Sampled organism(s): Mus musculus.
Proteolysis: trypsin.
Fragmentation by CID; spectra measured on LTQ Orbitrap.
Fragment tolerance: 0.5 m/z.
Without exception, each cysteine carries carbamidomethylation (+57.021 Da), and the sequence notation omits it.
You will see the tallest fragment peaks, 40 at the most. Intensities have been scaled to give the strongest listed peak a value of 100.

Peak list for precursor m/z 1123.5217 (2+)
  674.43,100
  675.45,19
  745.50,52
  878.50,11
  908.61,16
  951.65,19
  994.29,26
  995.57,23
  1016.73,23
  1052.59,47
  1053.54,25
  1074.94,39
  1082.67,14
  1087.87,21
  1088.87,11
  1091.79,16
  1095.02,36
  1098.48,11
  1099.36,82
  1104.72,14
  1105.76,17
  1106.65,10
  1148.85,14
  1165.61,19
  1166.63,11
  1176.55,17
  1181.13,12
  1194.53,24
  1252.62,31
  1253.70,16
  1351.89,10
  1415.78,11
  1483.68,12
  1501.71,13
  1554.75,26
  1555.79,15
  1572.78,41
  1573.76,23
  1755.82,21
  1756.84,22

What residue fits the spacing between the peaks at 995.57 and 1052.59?
The spacing comes out at 57.02. That corresponds to glycine (G), residue mass 57.02.

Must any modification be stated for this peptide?
Yes, it has oxidation on M3.

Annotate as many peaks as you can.
674.43  y6
675.45  y6 iso1
745.50  y7
878.50  y16(2+)
908.61  y8
995.57  y9
1016.73  y18(2+)
1052.59  y10
1165.61  y11
1166.63  y11 iso1
1176.55  b10-18
1194.53  b10
1252.62  y12
1253.70  y12 iso1
1415.78  y13
1483.68  b13-18
1501.71  b13
1554.75  b14-18
1555.79  b14-18 iso1
1572.78  b14
1573.76  b14 iso1
1755.82  y16
1756.84  y16 iso1

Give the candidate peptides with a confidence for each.
TLM[+15.9949]EPDQYSLGSYAPVSESR (prob. 99%)